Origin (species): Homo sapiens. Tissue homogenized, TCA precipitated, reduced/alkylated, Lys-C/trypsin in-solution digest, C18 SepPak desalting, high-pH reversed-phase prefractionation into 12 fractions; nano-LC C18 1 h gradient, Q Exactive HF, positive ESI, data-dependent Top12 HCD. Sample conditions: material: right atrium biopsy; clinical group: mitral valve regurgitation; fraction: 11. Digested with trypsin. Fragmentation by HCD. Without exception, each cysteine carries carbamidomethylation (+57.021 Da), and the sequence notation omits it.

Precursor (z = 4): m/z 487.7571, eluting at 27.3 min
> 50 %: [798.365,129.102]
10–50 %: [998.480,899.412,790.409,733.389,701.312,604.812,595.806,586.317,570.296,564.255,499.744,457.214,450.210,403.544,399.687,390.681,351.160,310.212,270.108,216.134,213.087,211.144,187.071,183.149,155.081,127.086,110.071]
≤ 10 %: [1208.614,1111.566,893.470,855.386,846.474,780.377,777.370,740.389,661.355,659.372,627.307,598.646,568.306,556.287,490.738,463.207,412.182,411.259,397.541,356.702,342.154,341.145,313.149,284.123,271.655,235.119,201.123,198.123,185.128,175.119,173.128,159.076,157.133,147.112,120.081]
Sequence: GPDAASKLPLVTPHTQCR 99%
Mods: only the fixed ones
Intensity explained: 77%
Bond coverage: 14 of 17
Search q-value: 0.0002
Protein match: 26S proteasome regulatory subunit 4 (PSMC1, P62191)
Protein positions: 42-59
Species: Homo sapiens
Neutral mass: 1946.999 Da
Assigned peaks: 175.119 y1, 463.207 y3, 564.255 y4, 701.312 y5, 351.160 y5++, 798.365 y6, 399.687 y6++, 899.412 y7, 450.210 y7++, 998.480 y8, 499.744 y8++, 1111.566 y9, 556.287 y9++, 1208.614 y10, 604.812 y10++, 403.544 y10+++, 661.355 y11++, 598.646 y16+++, 155.081 b2, 270.108 b3, 341.145 b4, 412.182 b5, 627.307 b7, 740.389 b8, 342.154 y5-H2O++, 390.681 y6-H2O++, 490.738 y8-H2O++, 595.806 y10-H2O++, 127.086 a2, 313.149 a4, 159.076 internal-AS, 173.128 internal-VT-CO, 183.149 internal-LP-CO, 187.071 internal-DA, 198.123 internal-SK-H2O, 201.123 internal-VT, 211.144 internal-LP, 213.087 internal-PD, 216.134 internal-SK, 235.119 internal-PH, 284.123 internal-PDA, 310.212 internal-PLV, 411.259 internal-PLVT, 110.071 immonium H